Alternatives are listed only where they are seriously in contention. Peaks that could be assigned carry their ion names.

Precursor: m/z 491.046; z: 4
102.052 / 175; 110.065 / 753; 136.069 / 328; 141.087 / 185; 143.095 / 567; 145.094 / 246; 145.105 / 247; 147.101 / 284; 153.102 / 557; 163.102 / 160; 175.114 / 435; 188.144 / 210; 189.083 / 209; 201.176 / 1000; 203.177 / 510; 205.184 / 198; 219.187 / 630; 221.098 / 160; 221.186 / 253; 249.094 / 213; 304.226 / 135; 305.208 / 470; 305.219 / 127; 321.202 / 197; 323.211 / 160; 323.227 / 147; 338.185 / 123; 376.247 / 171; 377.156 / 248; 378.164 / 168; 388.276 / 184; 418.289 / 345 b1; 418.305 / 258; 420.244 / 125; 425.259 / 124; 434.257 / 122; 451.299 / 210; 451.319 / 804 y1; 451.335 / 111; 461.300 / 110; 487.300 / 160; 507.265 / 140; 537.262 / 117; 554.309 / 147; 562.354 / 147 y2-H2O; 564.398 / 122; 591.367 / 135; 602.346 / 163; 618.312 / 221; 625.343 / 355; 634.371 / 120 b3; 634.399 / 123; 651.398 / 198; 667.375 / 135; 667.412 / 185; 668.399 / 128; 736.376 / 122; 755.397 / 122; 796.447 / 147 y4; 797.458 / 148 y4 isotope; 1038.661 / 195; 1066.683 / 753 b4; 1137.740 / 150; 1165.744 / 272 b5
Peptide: [iTRAQ8plex]-LTDK[iTRAQ8plex]VESEK[iTRAQ8plex], very strong, 99%
PTMs: an iTRAQ 8-plex tag on the N-terminus, an iTRAQ 8-plex tag on K4 and an iTRAQ 8-plex tag on K9; Calculated monoisotopic mass: 1960.1609 Da; Matched intensity: 17%; Bonds covered: 5 of 8; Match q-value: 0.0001; Observed mass: 1960.155 Da; Order taken from the database: T2-D3, E6-E8

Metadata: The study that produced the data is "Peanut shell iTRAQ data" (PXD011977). This one is from Arachis hypogaea. Conditions of this sample: run type: fraction series; material: shell; extract: high-pH reversed-phase peptide fraction; itraq channels: mixed treatment conditions. Digestion of the proteins employed trypsin. Measured on TripleTOF 5600.